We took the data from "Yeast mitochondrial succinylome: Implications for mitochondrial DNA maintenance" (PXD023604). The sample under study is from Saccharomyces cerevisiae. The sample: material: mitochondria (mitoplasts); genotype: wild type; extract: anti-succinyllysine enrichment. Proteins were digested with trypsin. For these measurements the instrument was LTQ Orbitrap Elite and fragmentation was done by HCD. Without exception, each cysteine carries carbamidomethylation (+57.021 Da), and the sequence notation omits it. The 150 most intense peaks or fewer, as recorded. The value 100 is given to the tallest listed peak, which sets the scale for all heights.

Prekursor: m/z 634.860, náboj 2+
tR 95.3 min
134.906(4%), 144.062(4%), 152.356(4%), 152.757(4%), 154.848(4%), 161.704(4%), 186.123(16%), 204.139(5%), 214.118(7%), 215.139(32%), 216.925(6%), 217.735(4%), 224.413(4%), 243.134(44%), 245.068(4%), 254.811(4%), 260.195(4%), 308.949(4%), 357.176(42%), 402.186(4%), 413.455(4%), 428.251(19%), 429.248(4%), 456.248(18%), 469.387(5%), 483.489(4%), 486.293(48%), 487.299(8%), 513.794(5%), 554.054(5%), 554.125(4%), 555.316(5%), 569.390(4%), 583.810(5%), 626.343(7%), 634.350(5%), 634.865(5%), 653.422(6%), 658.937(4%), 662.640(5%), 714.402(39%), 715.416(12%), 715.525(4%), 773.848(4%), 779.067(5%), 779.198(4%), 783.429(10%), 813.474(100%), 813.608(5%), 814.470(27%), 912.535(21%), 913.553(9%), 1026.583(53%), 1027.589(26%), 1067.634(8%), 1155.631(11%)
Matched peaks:
int. NV-28	186.12
int. NV	214.12
a2	215.14
b2	243.13
y2	260.20
b3	357.18
a4	428.25
b4	456.25
y4	486.29
y4 iso1	487.30
y8^2+	513.79
b5	555.32
prec-17^2+	626.34
y5	714.40
b6	783.43
y6	813.47
y6 iso1	814.47
y7	912.54
y8	1026.58
y8 iso1	1027.59
y9	1155.63
Best hit: LENVVK(succ)PEIK - near certain
Elemental formula: C57H97N13O19 | Theoretical neutral mass: 1267.7024 Da | Explained intensity: 76% | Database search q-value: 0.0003 | Protein match: ATP synthase subunit 5, mitochondrial (ATP5, P09457) | Species: Saccharomyces cerevisiae | Observed mass: 1267.705 Da | Order not shown by the fragments: P7-E8, I9-K10